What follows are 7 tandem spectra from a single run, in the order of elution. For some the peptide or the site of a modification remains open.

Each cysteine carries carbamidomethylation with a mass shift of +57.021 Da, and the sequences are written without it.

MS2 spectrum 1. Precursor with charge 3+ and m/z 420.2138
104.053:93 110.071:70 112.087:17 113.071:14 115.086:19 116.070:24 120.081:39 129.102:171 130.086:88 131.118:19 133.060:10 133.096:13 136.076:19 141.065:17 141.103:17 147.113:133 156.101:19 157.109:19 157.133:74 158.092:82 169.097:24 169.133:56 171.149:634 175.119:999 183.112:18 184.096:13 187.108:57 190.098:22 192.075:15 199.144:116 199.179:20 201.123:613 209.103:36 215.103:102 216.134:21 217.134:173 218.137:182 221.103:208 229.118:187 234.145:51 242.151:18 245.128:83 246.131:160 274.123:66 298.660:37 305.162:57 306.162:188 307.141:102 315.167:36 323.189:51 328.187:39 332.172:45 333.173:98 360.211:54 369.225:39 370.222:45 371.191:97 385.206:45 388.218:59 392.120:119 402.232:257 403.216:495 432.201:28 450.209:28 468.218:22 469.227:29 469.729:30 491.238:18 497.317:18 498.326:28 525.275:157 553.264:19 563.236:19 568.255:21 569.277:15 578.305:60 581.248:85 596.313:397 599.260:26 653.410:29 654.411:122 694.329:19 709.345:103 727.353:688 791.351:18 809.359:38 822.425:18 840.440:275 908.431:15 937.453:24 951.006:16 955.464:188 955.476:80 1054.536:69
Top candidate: none found

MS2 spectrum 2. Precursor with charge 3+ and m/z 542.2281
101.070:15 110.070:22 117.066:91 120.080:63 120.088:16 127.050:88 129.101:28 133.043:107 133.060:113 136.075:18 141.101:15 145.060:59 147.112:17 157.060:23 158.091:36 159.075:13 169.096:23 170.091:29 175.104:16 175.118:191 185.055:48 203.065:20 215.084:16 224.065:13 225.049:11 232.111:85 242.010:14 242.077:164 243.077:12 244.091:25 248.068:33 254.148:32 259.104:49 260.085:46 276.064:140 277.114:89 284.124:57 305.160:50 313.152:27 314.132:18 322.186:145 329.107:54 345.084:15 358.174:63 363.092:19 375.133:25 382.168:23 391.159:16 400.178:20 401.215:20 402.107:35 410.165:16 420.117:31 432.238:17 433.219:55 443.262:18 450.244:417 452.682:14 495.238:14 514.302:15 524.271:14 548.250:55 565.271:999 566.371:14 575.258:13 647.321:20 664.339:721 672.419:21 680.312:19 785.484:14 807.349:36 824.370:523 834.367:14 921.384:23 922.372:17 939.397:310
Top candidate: not identified

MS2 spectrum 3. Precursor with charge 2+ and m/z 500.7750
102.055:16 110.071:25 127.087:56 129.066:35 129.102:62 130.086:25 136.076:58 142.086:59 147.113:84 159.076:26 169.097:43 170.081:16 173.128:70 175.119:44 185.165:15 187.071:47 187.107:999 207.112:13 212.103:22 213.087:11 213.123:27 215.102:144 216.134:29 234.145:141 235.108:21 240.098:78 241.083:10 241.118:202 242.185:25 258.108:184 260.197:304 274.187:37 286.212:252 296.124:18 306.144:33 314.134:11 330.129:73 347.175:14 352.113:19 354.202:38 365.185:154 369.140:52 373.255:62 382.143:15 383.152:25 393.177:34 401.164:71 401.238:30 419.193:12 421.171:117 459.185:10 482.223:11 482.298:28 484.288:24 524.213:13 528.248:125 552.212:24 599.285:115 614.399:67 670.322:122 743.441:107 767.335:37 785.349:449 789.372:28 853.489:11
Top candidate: EQELQVVR
Match confidence: 0.85
Residues whose order the peaks leave open: E1-Q2, L4-Q5
Annotated peaks: 258.108 b2; 743.441 y6; 240.098 b2-18; 614.399 y5; 373.255 y3; 369.140 b3-18; 175.119 y1; 274.187 y2; 484.288 y4-17; 102.055 a1; 853.489 y7-18; 482.223 b4-18; 241.083 b2-17

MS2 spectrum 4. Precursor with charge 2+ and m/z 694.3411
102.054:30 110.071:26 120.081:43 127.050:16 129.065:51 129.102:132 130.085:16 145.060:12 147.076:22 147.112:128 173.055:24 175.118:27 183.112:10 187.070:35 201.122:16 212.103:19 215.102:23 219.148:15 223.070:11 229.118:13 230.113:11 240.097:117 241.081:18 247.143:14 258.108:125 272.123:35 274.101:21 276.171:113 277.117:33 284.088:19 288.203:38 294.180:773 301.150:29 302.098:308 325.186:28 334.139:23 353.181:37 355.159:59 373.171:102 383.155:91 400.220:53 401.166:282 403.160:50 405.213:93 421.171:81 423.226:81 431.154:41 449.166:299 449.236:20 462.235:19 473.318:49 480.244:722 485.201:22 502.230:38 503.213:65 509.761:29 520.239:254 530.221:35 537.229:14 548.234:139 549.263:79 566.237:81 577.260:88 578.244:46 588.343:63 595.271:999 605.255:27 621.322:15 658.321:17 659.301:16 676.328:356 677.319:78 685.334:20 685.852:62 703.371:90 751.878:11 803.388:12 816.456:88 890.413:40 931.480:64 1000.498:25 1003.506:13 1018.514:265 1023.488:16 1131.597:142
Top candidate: unknown

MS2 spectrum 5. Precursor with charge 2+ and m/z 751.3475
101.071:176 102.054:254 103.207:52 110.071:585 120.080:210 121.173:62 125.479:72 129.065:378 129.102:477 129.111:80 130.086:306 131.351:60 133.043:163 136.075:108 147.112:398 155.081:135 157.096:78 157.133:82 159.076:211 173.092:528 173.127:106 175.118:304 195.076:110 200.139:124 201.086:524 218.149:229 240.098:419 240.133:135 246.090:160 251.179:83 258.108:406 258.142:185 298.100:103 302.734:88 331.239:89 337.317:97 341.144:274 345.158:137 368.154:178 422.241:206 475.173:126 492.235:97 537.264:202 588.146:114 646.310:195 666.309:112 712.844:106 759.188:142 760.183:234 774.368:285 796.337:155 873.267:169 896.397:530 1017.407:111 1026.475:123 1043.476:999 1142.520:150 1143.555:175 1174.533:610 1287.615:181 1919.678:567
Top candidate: unknown

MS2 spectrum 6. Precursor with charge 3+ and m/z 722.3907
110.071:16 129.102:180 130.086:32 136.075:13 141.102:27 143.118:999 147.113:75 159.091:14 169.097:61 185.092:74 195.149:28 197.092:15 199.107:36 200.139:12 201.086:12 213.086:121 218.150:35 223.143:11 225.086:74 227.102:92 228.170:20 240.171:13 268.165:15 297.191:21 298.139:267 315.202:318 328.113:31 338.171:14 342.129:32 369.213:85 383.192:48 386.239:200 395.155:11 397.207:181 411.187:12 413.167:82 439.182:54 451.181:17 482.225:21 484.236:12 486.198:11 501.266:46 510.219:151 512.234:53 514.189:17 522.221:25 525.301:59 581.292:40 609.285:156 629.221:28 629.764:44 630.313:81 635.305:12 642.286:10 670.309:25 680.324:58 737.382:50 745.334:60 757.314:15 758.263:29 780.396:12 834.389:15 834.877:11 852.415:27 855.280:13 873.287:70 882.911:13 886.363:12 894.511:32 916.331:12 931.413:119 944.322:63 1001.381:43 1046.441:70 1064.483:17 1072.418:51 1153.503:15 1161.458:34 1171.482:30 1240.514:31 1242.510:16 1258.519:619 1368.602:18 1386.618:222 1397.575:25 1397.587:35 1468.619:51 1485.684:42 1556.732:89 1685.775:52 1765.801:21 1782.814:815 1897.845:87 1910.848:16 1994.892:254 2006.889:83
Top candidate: no peptide assigned

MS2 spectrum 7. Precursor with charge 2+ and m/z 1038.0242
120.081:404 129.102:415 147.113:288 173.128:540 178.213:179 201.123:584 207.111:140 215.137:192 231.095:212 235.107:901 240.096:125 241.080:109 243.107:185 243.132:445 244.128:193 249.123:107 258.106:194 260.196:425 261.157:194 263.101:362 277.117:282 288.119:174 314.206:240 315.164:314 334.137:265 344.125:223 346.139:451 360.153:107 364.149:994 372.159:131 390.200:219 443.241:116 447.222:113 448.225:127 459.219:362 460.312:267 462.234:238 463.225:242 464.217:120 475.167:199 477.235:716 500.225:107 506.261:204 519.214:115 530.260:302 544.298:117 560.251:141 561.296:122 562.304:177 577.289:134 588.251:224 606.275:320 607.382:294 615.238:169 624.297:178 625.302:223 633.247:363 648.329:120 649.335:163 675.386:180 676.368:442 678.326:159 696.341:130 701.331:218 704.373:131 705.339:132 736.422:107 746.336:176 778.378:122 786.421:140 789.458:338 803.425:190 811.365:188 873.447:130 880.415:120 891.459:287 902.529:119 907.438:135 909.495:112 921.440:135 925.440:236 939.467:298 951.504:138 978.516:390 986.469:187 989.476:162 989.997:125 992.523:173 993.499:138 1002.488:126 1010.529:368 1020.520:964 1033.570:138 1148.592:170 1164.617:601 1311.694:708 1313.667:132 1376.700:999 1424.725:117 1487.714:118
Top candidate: DFTEGTLFSVNQEFSLIK
Match confidence: 0.98
Residues whose order the peaks leave open: D1-F2, E4-L7, S9-V10, N11-Q12, S15-L16
Annotated peaks: 364.149 b3; 235.107 a2; 477.235 EFSL internal; 1311.694 y11; 1164.617 y10; 346.139 b3-18; 260.196 y2; 129.102 y1-18; 120.081 immonium F; 978.516 y8; 633.247 b6-18; 263.101 b2; 607.382 y5; 147.113 y1; 460.312 y4; 314.206 SLI internal; 746.336 b7-18; 288.119 TEG internal; 704.373 y12-17^2; 736.422 y6

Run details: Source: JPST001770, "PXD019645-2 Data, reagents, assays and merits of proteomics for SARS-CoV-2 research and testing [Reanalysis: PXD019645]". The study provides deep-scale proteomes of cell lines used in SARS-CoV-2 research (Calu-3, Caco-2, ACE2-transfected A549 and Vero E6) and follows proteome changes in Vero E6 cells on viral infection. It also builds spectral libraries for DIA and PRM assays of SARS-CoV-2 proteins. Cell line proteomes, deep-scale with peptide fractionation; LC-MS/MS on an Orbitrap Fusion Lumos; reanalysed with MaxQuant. The peptides result from digestion with trypsin. The mass spectrometer was Orbitrap Fusion Lumos.